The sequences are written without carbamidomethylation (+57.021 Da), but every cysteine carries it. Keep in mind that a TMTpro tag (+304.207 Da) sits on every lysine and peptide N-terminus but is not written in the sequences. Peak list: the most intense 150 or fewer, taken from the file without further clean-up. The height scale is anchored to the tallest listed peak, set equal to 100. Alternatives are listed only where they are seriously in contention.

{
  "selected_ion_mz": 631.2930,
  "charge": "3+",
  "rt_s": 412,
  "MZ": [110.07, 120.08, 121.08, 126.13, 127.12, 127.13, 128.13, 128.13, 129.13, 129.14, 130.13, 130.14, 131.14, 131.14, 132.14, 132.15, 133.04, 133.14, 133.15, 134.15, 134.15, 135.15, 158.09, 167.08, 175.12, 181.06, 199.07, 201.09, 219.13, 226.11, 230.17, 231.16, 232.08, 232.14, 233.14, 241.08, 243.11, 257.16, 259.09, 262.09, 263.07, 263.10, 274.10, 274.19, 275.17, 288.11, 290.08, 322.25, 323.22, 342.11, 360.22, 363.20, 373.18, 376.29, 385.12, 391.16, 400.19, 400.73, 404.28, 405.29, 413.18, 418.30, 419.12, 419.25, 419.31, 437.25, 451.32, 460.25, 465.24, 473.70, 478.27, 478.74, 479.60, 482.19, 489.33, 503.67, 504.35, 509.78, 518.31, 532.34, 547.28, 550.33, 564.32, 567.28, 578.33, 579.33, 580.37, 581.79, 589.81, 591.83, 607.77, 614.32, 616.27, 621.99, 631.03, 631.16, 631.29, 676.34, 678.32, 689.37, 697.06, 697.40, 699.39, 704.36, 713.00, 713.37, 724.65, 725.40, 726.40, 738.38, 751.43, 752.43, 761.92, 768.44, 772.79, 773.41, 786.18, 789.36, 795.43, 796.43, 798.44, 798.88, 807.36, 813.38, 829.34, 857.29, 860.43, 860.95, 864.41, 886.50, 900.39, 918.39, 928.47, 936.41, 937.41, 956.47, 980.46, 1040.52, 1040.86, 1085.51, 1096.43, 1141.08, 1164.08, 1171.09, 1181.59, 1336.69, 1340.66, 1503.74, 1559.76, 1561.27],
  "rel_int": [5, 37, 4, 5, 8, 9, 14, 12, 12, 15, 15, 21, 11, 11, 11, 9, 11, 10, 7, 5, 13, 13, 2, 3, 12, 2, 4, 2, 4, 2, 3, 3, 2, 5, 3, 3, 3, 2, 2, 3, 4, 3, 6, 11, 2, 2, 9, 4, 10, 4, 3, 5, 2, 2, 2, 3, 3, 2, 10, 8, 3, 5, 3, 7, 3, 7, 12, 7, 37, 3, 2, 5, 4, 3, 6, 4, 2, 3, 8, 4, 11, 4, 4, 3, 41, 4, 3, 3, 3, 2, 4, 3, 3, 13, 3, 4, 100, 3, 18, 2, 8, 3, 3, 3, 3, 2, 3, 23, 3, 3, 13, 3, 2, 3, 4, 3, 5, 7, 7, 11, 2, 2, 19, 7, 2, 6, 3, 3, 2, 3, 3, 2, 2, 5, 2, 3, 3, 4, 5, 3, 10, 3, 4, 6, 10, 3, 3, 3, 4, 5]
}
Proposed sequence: CIFACEEMSGEVR, firm
Molecular formula: C72[13C]7H127N19[15N]2O26S3
Theoretical neutral mass: 1890.8599 Da
Precursor error: -1.4 ppm
Matched intensity: 62%
Bond coverage: 11 of 12
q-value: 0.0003
Protein match: Inhibitor of nuclear factor kappa-B kinase subunit alpha (CHUK, O15111)
Position in protein: 241-253
Measured neutral mass: 1890.857 Da
Order taken from the database: G10-E11
Interpreted peaks: 175.12 y1+, 274.19 y2+, 460.25 y4+, 547.28 y5+, 678.32 y6+, 807.36 y7+, 936.41 y8+, 1096.43 y9+, 465.24 b1+, 578.33 b2+, 725.40 b3+, 796.43 b4+, 956.47 b5+, 1085.51 b6+, 158.09 y1-NH3+, 257.16 y2-NH3+, 789.36 y7-H2O+, 918.39 y8-H2O+, 437.25 a1+, 550.33 a2+, 697.40 a3+, 768.44 a4+, 928.47 a5+, 631.29 parent+++, 241.08 internal EE-H2O, 259.09 internal EE, 262.09 internal CE-CO, 274.10 internal SGE, 290.08 internal CE, 419.12 internal CEE, 120.08 F immonium, 133.04 C(cam) immonium, 126.13 reporter ion, 127.12 reporter ion, 127.13 reporter ion, 128.13 reporter ion, 128.13 reporter ion, 129.13 reporter ion, 129.14 reporter ion, 130.13 reporter ion, 130.14 reporter ion, 131.14 reporter ion, 131.14 reporter ion, 132.14 reporter ion, 132.15 reporter ion, 133.14 reporter ion, 133.15 reporter ion, 134.15 reporter ion, 134.15 reporter ion, 135.15 reporter ion, 121.08 F immonium iso1, 579.33 b2+ iso1, 726.40 b3+ iso1, 937.41 y8+ iso1

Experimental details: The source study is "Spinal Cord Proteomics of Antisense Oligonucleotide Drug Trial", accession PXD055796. The sample material stems from Homo sapiens. Recorded for this sample: run type: fraction series; material: spinal cord tissue; extract: high-pH reversed-phase peptide fraction; fraction: 62. The enzyme used for digestion was trypsin. Instrument: Orbitrap Astral (fragmentation by HCD).